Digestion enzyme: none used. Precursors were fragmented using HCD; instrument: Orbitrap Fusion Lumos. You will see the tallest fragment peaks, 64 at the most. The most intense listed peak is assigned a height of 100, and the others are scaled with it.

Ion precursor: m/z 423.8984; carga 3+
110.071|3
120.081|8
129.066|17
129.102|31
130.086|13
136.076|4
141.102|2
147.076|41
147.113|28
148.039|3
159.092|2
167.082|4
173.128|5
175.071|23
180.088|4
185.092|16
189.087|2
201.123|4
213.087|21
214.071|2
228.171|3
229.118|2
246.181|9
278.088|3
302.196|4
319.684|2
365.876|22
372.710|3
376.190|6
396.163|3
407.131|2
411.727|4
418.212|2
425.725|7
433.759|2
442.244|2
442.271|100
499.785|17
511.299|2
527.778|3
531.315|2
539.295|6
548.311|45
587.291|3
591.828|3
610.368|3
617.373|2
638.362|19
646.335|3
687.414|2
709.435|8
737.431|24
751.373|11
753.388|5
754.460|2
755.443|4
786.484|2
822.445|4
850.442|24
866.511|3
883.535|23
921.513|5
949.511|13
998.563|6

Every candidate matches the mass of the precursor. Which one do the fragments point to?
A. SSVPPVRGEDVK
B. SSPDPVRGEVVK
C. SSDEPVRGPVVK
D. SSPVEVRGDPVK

It is B, SSPDPVRGEVVK. b and y ions that find a matching peak: 5 for A, 13 for B, 6 for C and 7 for D.

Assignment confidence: near certain
Assignments:
y1: 147.113
y2: 246.181
y3^2+: 173.128
y5: 531.315
y6: 687.414
y7: 786.484
y8: 883.535
y8^2+: 442.271
y9: 998.563
y9^2+: 499.785
y10^2+: 548.311
y10^3+: 365.876
y11^2+: 591.828
b2: 175.071
y1-H2O: 129.102
y1-NH3: 130.086
y2-H2O: 228.171
y8-NH3: 866.511
y8-NH3^2+: 433.759
a2: 147.076
int. SP-H2O: 167.082
int. SP: 185.092
int. EV-CO: 201.123
int. PD: 213.087
int. EV: 229.118
int. VRGE: 442.244
int. PVRGE: 539.295
int. PVRGEV: 638.362